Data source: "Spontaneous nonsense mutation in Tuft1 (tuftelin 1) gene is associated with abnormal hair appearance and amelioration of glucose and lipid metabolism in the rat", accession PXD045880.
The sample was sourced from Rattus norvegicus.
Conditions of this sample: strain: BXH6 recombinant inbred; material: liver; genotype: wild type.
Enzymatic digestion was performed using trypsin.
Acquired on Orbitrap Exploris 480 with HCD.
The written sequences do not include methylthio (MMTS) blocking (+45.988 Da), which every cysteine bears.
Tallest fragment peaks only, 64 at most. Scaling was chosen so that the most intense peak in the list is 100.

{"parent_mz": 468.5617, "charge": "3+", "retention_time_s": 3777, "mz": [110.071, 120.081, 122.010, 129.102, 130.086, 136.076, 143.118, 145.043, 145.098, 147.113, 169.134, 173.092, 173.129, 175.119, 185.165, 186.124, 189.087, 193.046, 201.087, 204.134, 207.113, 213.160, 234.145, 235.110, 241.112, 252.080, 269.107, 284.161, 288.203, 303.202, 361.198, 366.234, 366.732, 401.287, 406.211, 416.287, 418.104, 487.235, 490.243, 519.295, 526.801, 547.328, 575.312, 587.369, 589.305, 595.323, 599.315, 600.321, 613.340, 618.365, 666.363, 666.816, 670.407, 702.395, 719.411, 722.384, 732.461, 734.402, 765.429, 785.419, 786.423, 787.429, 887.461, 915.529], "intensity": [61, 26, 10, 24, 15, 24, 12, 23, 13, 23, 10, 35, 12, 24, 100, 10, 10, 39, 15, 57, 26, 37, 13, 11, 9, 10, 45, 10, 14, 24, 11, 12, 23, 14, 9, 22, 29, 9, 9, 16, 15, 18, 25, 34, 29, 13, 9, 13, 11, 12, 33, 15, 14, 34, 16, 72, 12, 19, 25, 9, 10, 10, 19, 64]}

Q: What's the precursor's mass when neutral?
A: 1402.663 Da, obtained as 3 × (m/z − 1.00728).

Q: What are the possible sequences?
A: ACMHPVTAMLVGK (prob. 99%)

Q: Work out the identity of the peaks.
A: {"110.071": "imm H", "129.102": "y1-H2O", "130.086": "y1-NH3", "147.113": "y1", "186.124": "y2-H2O", "193.046": "a2", "204.134": "y2", "303.202": "y3", "416.287": "y4", "418.104": "internal-CMH", "526.801": "y10++", "547.328": "y5", "613.340": "internal-PVTAML", "618.365": "y6", "666.816": "y12++", "719.411": "y7", "915.529": "y9"}

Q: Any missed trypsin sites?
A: None.